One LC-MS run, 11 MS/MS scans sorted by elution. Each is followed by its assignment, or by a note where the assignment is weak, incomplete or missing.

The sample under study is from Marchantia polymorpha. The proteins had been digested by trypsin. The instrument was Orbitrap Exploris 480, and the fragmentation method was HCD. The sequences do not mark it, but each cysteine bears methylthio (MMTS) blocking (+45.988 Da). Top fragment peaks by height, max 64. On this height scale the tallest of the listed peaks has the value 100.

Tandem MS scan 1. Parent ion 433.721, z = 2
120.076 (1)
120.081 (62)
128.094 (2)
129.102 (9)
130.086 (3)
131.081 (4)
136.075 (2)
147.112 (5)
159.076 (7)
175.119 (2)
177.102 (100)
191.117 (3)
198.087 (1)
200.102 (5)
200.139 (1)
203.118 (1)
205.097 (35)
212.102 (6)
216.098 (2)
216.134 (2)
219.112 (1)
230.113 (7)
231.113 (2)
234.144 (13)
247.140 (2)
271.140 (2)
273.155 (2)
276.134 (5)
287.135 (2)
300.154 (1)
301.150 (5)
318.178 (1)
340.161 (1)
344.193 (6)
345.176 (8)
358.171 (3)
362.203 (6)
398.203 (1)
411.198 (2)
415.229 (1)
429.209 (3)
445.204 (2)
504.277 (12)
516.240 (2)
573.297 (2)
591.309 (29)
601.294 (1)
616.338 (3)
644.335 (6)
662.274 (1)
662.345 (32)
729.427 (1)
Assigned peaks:
147.112	y1 +K
234.144	y2 +S
362.203	y3 +Q
504.277	y5 +AA
591.309	y6 +S
662.345	y7 +A
205.097	b2 +GF
276.134	b3 +A
129.102	y1-H2O
130.086	y1-NH3
216.134	y2-H2O
344.193	y3-H2O
345.176	y3-NH3
415.229	y4-H2O
573.297	y6-H2O
644.335	y7-H2O
177.102	a2
131.081	AS-CO internal
159.076	AS internal
191.117	FA-CO internal
198.087	QS-H2O internal
200.102	AQ internal
212.102	ASA-H2O internal
216.098	QS internal
219.112	FA internal
230.113	ASA internal
271.140	AAQ internal
287.135	AQS internal
301.150	ASAA internal
358.171	SAAQ internal
120.081	imm. F
Best hit: GFASAAQSK (prob. 0.90)
Modifications: none | Explained intensity: 92% | Bonds covered: 6 of 8 | Residues the ladder does not order: G1-F2

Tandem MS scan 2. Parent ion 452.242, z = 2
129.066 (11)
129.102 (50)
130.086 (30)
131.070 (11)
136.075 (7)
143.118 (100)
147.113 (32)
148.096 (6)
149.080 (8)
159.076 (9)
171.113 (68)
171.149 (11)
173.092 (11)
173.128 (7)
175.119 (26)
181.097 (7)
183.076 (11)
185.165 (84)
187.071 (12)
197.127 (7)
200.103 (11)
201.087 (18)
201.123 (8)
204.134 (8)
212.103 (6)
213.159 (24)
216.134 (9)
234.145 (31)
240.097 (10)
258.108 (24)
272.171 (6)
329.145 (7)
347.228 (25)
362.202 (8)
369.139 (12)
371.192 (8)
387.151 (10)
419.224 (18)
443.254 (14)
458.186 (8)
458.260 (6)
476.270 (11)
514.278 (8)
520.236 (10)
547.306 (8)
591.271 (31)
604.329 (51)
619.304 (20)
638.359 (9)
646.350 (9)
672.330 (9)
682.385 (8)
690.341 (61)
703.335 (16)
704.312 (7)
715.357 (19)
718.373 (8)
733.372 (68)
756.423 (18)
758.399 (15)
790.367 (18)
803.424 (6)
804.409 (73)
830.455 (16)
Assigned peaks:
147.113	y1 +K
234.145	y2 +S
347.228	y3 +L
476.270	y4 +E
547.306	y5 +A
604.329	y6 +G
733.372	y7 +E
804.409	y8 +A
171.113	b2 +VA
129.102	y1-H2O
130.086	y1-NH3
216.134	y2-H2O
458.260	y4-H2O
715.357	y7-H2O
143.118	a2
129.066	GA internal
159.076	EG-CO internal
173.092	AE-CO internal
173.128	LS-CO internal
183.076	AE-H2O internal
187.071	EG internal
201.087	AE internal
201.123	LS internal
240.097	AEG-H2O internal
258.108	AEG internal
329.145	AEGA internal
371.192	GAEL internal
387.151	EGAE internal
Best hit: VAEGAELSK (prob. 0.99)
Modifications: none | Explained intensity: 57% | Bonds covered: 8 of 8 | Residues the ladder does not order: none

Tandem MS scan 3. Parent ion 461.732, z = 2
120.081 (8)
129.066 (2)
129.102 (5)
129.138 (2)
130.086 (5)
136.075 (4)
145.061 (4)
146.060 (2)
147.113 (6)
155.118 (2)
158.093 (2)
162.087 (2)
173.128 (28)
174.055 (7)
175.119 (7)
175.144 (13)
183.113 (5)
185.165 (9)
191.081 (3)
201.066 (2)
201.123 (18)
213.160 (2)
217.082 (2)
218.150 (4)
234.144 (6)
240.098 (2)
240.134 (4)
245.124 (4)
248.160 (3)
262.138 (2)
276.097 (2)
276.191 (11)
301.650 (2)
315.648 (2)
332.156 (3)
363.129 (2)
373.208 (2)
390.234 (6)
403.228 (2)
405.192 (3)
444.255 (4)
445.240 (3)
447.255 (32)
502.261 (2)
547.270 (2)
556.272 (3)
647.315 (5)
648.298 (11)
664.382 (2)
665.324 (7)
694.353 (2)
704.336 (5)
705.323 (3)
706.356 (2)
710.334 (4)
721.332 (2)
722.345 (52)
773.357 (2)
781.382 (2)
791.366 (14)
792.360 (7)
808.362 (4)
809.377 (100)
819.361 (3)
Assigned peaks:
147.113	y1 +K
665.324	y5
722.345	y6 +G
809.377	y7 +S
405.192	y7++
201.123	b2 +IS
647.315	b6
129.102	y1-H2O
130.086	y1-NH3
648.298	y5-NH3
704.336	y6-H2O
705.323	y6-NH3
791.366	y7-H2O
792.360	y7-NH3
183.113	b2-H2O
240.134	b3-H2O
173.128	a2
145.061	SG internal
Best hit: ISGIEM[Oxidation]EK (prob. 0.60)

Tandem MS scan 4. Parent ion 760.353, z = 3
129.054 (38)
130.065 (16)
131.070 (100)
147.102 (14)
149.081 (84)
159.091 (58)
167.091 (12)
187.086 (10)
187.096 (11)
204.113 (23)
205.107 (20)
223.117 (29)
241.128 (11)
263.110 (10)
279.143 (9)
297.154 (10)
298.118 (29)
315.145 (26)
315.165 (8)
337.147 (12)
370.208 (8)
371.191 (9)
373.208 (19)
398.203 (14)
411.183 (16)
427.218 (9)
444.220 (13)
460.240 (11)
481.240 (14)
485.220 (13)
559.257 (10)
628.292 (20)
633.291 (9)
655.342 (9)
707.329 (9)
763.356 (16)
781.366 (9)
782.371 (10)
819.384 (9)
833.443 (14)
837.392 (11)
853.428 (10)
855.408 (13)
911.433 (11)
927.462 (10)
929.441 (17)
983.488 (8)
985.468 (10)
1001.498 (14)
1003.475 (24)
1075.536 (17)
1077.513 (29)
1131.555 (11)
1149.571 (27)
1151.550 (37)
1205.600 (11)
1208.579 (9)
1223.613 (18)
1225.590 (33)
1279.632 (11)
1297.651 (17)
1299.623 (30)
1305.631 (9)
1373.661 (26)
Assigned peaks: none
Best hit: no reliable match

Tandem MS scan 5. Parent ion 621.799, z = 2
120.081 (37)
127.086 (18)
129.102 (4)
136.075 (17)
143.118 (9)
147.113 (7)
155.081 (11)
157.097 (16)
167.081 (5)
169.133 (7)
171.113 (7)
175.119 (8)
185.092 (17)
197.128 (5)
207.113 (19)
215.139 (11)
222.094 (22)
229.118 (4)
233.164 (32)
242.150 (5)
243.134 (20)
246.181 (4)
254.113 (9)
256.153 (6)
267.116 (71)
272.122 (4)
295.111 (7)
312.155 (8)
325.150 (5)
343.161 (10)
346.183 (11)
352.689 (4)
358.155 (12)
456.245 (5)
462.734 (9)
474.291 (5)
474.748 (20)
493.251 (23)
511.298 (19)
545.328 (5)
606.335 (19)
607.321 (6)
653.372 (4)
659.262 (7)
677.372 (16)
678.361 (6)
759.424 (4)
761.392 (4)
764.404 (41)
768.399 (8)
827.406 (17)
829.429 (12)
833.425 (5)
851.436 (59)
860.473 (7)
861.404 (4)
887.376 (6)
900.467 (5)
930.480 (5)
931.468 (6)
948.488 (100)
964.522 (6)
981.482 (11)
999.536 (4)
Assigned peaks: none
Best hit: no reliable match

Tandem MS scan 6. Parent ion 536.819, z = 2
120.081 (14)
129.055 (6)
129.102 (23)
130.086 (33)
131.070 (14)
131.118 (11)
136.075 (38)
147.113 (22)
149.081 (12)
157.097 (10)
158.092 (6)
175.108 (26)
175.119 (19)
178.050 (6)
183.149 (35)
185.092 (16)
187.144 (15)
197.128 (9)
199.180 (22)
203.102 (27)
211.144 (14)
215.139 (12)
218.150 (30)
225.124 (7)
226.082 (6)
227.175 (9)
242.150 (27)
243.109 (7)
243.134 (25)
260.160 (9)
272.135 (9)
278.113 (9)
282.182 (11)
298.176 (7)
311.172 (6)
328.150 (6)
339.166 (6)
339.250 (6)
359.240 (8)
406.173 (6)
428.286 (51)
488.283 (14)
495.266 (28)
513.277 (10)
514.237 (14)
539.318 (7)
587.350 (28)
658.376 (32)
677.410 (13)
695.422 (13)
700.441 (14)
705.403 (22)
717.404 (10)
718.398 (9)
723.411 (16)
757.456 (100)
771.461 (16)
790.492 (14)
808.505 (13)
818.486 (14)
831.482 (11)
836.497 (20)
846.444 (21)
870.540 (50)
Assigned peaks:
175.119	y1 +R
359.240	y3 +LA
488.283	y4 +E
587.350	y5 +V
700.441	y6 +L
757.456	y7 +G
870.540	y8 +I
203.102	b2 +TT
158.092	y1-NH3
185.092	b2-H2O
298.176	b3-H2O
175.108	a2
Best hit: TTIGLVELAR (prob. 0.99)
Modifications: none | Explained intensity: 28% | Bonds covered: 7 of 9 | Residues the ladder does not order: L8-A9
Probable co-eluting peptide: ENLRPILLTEPIAK, 3+, precursor 536.32. Ions: y1 147.113, y2 218.150, y4 428.286, b4 513.277, y6 658.376, b6 723.411, y7 771.461, b7 836.497

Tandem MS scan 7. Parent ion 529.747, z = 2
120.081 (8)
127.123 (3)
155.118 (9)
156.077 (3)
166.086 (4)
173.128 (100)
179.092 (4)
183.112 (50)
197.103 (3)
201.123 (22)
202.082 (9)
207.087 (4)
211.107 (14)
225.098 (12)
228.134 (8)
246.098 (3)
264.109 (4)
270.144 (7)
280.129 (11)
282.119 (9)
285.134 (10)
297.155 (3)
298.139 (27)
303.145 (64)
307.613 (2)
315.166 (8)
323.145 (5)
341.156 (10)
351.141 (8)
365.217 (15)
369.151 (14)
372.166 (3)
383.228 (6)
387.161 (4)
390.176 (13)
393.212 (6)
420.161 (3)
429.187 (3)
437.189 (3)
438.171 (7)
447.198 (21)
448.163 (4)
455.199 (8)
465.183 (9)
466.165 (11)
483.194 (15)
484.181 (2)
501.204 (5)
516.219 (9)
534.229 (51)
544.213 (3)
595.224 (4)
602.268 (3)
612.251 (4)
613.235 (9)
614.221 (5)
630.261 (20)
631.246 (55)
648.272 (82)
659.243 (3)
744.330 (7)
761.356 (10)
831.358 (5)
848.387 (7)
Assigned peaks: none
Best hit: not identified

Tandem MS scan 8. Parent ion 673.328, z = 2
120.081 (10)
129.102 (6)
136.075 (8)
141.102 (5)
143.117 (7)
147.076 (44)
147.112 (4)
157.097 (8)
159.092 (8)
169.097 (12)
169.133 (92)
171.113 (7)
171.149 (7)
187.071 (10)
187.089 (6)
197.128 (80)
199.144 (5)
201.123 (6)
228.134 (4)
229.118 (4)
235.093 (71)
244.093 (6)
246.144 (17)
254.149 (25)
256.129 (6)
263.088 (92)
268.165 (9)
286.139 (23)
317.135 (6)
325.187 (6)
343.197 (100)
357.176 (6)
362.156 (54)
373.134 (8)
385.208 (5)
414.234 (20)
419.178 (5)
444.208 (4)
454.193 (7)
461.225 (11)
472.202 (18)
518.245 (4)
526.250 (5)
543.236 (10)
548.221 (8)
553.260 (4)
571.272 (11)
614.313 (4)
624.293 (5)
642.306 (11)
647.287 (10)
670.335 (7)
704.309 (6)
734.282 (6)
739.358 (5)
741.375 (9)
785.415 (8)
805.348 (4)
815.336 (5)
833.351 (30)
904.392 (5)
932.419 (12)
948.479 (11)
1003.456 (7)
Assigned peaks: none
Best hit: no reliable match

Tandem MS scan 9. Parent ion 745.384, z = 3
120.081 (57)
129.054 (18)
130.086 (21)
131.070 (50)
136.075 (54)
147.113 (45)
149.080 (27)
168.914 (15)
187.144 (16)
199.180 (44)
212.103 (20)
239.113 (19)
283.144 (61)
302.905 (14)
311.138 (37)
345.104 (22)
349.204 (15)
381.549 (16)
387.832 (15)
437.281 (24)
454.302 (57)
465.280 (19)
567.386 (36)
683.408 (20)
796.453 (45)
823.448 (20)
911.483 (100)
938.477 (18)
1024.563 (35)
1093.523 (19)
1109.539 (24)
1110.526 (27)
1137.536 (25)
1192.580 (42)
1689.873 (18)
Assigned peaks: none
Best hit: not identified

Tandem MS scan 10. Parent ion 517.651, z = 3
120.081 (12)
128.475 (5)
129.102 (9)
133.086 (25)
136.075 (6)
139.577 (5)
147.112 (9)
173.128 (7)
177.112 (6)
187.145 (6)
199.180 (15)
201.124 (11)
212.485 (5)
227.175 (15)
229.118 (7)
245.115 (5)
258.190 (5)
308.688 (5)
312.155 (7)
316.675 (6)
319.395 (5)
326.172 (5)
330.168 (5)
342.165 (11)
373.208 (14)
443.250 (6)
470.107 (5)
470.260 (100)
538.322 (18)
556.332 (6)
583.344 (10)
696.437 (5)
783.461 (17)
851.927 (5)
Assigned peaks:
147.112	y1 +K
373.208	y3 +PE
470.260	y4 +P
583.344	y5 +L
783.461	y7 +SL
227.175	b2 +IL
556.332	b5 +VET
129.102	y1-H2O
538.322	b5-H2O
199.180	a2
173.128	SL-CO internal
201.124	SL internal
229.118	VE internal
312.155	VET-H2O internal
330.168	VET internal
443.250	LVET internal
Best hit: ILVETIVSLLPPEK (prob. 0.99)
Modifications: none | Explained intensity: 67% | Bonds covered: 7 of 13 | Residues the ladder does not order: V3-T5, I6-V7, S8-L9, P12-E13

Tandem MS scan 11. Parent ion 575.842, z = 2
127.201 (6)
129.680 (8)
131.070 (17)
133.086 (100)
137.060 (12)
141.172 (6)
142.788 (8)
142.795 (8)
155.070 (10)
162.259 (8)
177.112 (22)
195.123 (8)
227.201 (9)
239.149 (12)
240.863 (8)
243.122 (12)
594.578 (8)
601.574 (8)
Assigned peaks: none
Best hit: unassigned